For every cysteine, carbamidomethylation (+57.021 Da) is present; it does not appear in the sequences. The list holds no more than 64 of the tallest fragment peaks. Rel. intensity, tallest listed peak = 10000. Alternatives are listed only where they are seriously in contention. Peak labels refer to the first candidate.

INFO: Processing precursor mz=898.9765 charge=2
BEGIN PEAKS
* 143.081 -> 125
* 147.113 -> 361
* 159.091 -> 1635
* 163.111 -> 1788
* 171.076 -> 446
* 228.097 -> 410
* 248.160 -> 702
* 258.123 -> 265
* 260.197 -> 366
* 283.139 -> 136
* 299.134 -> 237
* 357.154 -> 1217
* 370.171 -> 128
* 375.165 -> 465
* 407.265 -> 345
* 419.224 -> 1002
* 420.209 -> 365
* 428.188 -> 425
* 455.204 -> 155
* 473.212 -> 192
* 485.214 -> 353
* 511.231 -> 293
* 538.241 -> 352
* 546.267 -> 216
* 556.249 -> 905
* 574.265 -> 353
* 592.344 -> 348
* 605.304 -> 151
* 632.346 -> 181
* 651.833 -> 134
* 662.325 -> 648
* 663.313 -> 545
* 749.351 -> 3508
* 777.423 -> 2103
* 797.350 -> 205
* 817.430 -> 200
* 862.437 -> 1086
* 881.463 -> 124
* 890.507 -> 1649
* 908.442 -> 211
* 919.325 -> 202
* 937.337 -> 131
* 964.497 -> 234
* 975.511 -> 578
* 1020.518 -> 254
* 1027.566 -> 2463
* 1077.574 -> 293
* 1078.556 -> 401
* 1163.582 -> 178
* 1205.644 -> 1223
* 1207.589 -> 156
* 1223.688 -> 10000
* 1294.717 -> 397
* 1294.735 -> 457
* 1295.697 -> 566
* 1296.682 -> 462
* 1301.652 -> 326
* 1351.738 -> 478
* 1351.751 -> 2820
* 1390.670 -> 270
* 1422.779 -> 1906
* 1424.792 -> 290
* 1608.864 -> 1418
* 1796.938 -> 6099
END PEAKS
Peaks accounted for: {"147.113": "y1 +K", "260.197": "y2 +L", "407.265": "y3 +F", "592.344": "y5 +GQ", "777.423": "y7 +GQ", "890.507": "y8 +L", "1027.566": "y9 +H", "1223.688": "y11 +PV", "1294.735": "y12 +A", "1351.751": "y13 +G", "1422.779": "y14 +A", "1608.864": "y15 +W", "375.165": "b3 +TSW", "574.265": "b6 +AGA", "1020.518": "b10", "171.076": "b2-H2O", "357.154": "b3-H2O", "428.188": "b4-H2O", "485.214": "b5-H2O", "556.249": "b6-H2O", "546.267": "a6", "1796.938": "p", "258.123": "internal-WA", "159.091": "Imm-W"}
Best hit: TSWAGAPVHLGQGQFLK
Estimated probability: 0.99
Modified residues: none; Chemical formula: C83H125N23O22; Monoisotopic mass: 1795.9370 Da; Precursor error: +0.8 ppm; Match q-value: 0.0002; Source protein: Nestin (NES, P48681); Protein positions: 1589-1605; Organism: Homo sapiens; Observed mass: 1795.938 Da; Residues the ladder does not order: T1-S2, P7-V8, G11-Q12, G13-Q14

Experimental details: The material is from Homo sapiens. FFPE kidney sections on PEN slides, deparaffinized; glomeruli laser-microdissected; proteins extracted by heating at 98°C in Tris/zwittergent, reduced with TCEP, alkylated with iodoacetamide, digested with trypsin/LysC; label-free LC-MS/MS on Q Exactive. Experimental condition: material: kidney glomeruli (laser-microdissected, FFPE biopsy); clinical group: minimal change disease. Cleavage enzyme: trypsin. Spectra from Q Exactive.